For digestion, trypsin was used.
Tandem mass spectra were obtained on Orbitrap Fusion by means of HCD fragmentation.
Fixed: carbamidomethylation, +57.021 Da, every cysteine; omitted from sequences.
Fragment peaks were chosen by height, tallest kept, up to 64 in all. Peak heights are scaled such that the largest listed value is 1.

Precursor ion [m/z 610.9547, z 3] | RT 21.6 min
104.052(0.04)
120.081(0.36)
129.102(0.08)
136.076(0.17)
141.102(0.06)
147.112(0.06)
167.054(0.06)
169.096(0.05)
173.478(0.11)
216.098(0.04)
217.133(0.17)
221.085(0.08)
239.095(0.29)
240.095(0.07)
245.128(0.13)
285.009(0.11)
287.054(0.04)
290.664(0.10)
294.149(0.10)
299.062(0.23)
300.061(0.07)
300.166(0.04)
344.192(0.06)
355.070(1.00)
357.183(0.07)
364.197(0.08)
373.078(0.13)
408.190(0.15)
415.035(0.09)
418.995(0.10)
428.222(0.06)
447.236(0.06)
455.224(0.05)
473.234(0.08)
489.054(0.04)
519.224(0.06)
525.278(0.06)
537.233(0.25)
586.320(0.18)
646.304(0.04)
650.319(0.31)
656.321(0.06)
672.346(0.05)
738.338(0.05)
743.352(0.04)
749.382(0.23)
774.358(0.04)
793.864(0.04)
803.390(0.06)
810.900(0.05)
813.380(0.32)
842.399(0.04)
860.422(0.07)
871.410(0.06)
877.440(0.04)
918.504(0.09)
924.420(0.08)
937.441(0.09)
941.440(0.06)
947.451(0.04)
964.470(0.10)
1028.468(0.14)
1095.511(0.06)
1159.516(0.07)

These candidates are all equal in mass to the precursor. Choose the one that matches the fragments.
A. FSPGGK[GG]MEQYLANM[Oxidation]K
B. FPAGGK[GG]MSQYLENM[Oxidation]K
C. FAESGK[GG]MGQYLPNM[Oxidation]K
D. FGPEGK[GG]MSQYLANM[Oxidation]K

Chosen: B (FPAGGK[GG]MSQYLENM[Oxidation]K). Series b and y, matched ions: 4 for A, 14 for B, 5 for C and 4 for D.

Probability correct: 0.99
Identified fragments: 104.052 (immonium M), 120.081 (immonium F), 129.102 (y1-H2O), 136.076 (immonium Y), 147.112 (y1), 217.133 (a2), 245.128 (b2), 294.149 (y2), 344.192 (y3-CH4SO), 408.190 (y3), 428.222 (int(AGGK[GG])), 473.234 (y4-CH4SO), 519.224 (y4-H2O), 525.278 (int(PAGGK[GG])), 537.233 (y4), 586.320 (y5-CH4SO), 650.319 (y5), 656.321 (int(PAGGK[GG]M)), 672.346 (b6), 749.382 (y6-CH4SO), 793.864 (y13(2+)), 803.390 (b7), 813.380 (y6), 842.399 (y14(2+)), 877.440 (y7-CH4SO), 924.420 (y7-NH3), 941.440 (y7), 964.470 (y8-CH4SO), 1028.468 (y8), 1095.511 (y9-CH4SO), 1159.516 (y9)